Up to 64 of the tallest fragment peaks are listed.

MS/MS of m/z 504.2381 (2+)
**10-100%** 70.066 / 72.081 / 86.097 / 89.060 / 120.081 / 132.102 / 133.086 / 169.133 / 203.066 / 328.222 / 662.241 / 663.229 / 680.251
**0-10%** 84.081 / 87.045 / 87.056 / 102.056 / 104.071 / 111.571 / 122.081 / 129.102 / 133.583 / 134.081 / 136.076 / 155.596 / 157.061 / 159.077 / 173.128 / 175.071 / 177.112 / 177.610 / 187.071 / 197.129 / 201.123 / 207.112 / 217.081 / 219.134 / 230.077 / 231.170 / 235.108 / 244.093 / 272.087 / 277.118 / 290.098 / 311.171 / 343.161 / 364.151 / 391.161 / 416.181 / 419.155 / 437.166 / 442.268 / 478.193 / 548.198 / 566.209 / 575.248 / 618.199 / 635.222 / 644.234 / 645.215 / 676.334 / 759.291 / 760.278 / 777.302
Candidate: SDSFENPVL
Conf.: almost certain, 99%
Mods: none
Error: +0.9 ppm
Bonds covered: 7 of 8
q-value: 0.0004
Protein: X-ray repair cross-complementing protein 6 (XRCC6, P12956)
Location: 475-483
Organism: Homo sapiens
Order not shown by the fragments: S1-D2
Peak identities:
Imm-P 70.066
Imm-V 72.081
Imm-L/I 86.097
Imm-N 87.056
Imm-E 102.056
Imm-F 120.081
y1 132.102
int. PV-CO 169.133
a2 175.071
int. PV 197.129
b2 203.066
int. SF-CO 207.112
y2 231.170
int. SF 235.108
int. EN 244.093
b3-H2O 272.087
int. FE 277.118
b3 290.098
int. NPV 311.171
y3 328.222
int. SFE 364.151
int. FEN 391.161
b4-H2O 419.155
b4 437.166
y4 442.268
int. SFEN 478.193
b5-H2O 548.198
b5 566.209
b6-H2O 662.241
b6-NH3 663.229
b6 680.251
b7-H2O 759.291
b7-NH3 760.278
b7 777.302

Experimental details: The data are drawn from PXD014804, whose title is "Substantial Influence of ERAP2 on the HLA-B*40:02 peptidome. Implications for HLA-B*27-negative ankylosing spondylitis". Species sampled: Homo sapiens. The sample: strain: HMy2.C1R transfected with HLA-B*40:02; material: B lymphoblastoid cells; extract: HLA class I-bound peptides (W6/32 immunoaffinity, acid elution). Keep in mind that nobody digested this sample with a protease before measuring it. Instrument used: Q Exactive. Fragmentation used: HCD.